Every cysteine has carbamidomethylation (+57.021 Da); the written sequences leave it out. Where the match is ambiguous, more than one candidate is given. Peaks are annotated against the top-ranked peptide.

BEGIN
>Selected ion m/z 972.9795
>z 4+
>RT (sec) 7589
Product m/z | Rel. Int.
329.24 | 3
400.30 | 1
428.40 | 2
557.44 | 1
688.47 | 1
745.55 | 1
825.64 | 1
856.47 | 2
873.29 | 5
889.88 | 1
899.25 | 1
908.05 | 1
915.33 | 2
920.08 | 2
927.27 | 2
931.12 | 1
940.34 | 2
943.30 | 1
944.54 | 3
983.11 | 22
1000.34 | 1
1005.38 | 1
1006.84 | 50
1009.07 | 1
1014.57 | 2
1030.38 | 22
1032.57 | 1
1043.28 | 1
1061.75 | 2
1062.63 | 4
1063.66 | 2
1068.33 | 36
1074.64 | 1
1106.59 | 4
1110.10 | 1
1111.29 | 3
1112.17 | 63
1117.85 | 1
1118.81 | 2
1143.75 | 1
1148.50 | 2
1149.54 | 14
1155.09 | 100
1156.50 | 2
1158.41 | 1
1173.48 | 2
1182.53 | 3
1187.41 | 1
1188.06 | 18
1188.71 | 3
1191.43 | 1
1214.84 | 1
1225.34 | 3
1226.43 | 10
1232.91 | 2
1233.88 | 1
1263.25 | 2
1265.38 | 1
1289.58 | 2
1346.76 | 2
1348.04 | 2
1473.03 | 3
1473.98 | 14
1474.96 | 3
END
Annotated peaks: 1061.75 y17^2, 1182.53 y19^2, 1232.91 y20^2, 1289.58 y21^2, 1068.33 y28^3, 1188.06 y31^3, 329.24 b3, 428.40 b4, 873.29 b8, 944.54 b9
Candidate: DVNVEMNAAPGVDLTQLLNNMRSQYEQLAEQNRK
P(correct): 90%
Mods: none | Formula: C162H266N50O57S2 | Cleavages seen: 9 of 33 | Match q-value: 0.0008 | From protein: Keratin, type I cytoskeletal 10 (KRT10, P13645) | Position in protein: 301-334 | Observed mass: 3887.889 Da

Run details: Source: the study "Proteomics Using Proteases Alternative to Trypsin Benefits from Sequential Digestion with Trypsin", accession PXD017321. The sample material stems from Schizosaccharomyces pombe OY26. Sample conditions: strain: oy26; material: whole cell lysate; extract: in-gel digest with AspN. The protease used was Asp-N. Fragmentation by CID; spectra measured on LTQ Orbitrap Elite. Fragments were measured at unit resolution, so match them within 0.5 m/z.